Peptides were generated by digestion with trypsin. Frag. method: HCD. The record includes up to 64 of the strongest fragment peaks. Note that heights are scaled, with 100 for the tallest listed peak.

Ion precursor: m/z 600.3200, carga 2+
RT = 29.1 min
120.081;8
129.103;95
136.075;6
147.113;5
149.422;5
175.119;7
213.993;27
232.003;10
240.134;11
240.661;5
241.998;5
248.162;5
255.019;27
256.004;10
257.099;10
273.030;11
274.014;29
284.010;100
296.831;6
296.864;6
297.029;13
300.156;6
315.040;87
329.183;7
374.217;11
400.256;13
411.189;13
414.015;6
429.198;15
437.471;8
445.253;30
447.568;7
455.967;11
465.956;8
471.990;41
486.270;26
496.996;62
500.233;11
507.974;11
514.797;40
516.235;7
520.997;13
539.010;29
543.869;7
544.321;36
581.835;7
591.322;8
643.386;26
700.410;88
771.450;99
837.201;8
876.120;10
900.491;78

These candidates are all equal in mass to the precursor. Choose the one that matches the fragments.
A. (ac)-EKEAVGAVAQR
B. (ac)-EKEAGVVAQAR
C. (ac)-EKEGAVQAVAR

B

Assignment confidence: almost certain, 99%
Fragment annotation:
175.119	y1
374.217	y3
445.253	y4
544.321	y5
643.386	y6
700.410	y7
771.450	y8
900.491	y9
514.797	y10^2
300.156	b2
429.198	b3
500.233	b4
411.189	b3-H2O
591.322	precursor-H2O^2
329.183	int(KEA)